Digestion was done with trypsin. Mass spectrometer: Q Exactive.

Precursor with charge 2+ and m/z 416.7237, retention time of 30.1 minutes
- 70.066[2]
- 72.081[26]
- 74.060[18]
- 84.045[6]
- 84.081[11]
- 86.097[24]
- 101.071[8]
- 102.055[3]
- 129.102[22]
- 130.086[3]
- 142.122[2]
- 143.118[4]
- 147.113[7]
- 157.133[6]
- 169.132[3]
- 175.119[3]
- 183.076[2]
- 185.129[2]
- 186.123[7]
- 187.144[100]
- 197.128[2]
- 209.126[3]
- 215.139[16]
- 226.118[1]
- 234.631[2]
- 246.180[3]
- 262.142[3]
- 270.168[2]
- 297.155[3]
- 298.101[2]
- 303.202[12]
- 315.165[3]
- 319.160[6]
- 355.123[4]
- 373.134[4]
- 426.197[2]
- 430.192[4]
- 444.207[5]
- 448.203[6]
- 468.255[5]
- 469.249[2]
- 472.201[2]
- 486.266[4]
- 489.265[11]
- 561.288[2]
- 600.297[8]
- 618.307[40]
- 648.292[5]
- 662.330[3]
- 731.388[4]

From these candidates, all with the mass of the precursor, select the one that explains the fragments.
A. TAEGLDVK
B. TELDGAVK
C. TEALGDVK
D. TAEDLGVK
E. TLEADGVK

Choice E (TLEADGVK).

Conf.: near certain, 99%
Fragment matches: 147.113 y1; 246.180 y2; 303.202 y3; 489.265 y5; 618.307 y6; 731.388 y7; 215.139 b2; 129.102 y1-H2O; 130.086 y1-NH3; 600.297 y6-H2O; 197.128 b2-H2O; 74.060 a1; 187.144 a2; 373.134 int EADG; 72.081 Imm-V; 84.045 Imm-E-H2O; 84.081 Imm-K-NH3; 86.097 Imm-L/I; 102.055 Imm-E